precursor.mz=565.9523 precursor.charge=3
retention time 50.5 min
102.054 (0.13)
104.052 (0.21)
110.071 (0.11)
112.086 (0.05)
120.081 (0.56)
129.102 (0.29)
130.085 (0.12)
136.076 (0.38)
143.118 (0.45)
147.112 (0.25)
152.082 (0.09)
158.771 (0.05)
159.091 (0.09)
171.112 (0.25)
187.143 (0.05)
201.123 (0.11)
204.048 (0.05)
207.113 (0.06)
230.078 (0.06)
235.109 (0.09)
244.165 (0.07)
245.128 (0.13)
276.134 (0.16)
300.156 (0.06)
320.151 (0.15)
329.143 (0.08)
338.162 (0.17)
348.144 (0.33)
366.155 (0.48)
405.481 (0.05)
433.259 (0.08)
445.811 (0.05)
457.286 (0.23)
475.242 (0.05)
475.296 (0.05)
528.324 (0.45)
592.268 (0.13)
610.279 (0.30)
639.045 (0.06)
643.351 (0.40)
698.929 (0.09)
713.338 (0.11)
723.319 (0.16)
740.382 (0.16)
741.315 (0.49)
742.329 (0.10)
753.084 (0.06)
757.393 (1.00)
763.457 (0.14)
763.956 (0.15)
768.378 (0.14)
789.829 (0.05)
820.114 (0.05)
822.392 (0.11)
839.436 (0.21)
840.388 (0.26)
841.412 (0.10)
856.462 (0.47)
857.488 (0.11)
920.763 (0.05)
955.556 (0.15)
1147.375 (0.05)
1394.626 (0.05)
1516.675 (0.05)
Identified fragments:
  147.112 y1 +K
  244.165 y2 +P
  457.286 y4 +GR
  528.324 y5 +A
  643.351 y6 +D
  757.393 y7 +N
  856.462 y8 +V
  366.155 b2 +(ac)-HW
  610.279 b4 +PF
  741.315 b5 +M
  840.388 b6 +V
  129.102 y1-H2O
  130.085 y1-NH3
  839.436 y8-NH3
  348.144 b2-H2O
  592.268 b4-H2O
  152.082 a1
  338.162 a2
  230.078 int ND
  245.128 int PF
  329.143 int VND
  104.052 immonium M
  110.071 immonium H
  112.086 immonium R-NH3
  120.081 immonium F
  159.091 immonium W
Plausible peptides: {"(ac)-HWPFMVVNDAGRPK": "confident, 99%"}
Chemical formula: C78H114N22O19S | Theoretical neutral mass: 1694.8351 Da | Precursor mass error: -0.0 ppm | Matched intensity: 63% | Cleavages seen: 10 of 13 | Source protein: Heat shock cognate 71 kDa protein (HSPA8, P11142) | Neutral mass: 1694.835 Da | Order not fixed by the main ion series: H1-W2, P3-F4, G11-R12

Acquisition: Sample from Homo sapiens. Proteins were proteolysed with trypsin. Fragmentation type: HCD.